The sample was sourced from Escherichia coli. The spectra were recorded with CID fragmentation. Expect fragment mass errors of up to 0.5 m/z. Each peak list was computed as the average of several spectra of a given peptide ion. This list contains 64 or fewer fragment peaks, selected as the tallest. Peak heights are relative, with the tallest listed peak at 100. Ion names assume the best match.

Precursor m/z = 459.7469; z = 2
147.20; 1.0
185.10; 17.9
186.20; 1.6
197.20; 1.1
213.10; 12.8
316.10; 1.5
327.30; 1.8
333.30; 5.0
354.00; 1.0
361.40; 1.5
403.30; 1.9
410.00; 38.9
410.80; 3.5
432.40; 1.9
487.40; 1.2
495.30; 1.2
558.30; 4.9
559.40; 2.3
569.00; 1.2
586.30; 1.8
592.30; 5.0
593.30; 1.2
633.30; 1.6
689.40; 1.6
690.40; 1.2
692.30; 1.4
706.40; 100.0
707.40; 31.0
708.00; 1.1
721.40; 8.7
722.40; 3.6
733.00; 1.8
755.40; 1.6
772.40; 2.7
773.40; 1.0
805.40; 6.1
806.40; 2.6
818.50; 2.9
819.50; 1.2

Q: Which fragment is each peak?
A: 706.40 y_5; 707.40 y_5 M+1; 185.10 a_2; 213.10 b_2; 805.40 y_6; 333.30 y_2; 592.30 y_4; 558.30 a_5; 772.40 b_6; 806.40 y_6 M+1; 593.30 y_4 M+1; 773.40 b_6 M+1

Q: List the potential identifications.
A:
#1 LVNC(+57.02)VWK - near certain, 99%